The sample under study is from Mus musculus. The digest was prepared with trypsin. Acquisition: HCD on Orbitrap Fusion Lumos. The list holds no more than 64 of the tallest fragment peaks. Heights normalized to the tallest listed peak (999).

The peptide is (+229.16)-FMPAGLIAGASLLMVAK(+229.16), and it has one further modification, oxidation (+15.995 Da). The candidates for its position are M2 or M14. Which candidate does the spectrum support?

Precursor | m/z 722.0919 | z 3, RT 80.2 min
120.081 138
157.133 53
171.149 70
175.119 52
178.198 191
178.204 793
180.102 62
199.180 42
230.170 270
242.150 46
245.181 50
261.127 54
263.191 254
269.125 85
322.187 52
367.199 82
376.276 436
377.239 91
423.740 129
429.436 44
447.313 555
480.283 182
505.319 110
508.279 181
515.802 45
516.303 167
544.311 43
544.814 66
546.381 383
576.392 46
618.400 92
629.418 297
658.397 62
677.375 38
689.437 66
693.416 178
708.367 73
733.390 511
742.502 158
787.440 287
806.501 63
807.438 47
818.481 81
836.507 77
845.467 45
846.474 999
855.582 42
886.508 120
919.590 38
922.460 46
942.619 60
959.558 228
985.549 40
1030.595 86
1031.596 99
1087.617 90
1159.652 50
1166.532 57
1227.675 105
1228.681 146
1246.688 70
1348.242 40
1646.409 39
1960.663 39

The modification resides on M14; written in full, (+229.16)-FMPAGLIAGASLLM(+15.99)VAK(+229.16). The site that agrees with b5+ at 733.390, b6+ at 846.474 and b7+ at 959.558 is M14 and not M2.

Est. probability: 0.99
Labelled peaks:
* 120.081 = imm F
* 230.170 = cleaved tag
* 242.150 = int. AGL
* 261.127 = int. LM(+15.99)
* 376.276 = y1+
* 377.239 = b1+
* 447.313 = y2+
* 480.283 = a2+
* 508.279 = b2+
* 546.381 = y3+
* 629.418 = y4-CH4SO+
* 693.416 = y4+
* 733.390 = b5+
* 742.502 = y5-CH4SO+
* 806.501 = y5+
* 818.481 = a6+
* 846.474 = b6+
* 855.582 = y6-CH4SO+
* 919.590 = y6+
* 942.619 = y7-CH4SO+
* 959.558 = b7+
* 1030.595 = b8+
* 1031.596 = b8+ isotope
* 1087.617 = b9+
* 1227.675 = b11-H2O+
* 1228.681 = b11-H2O+ isotope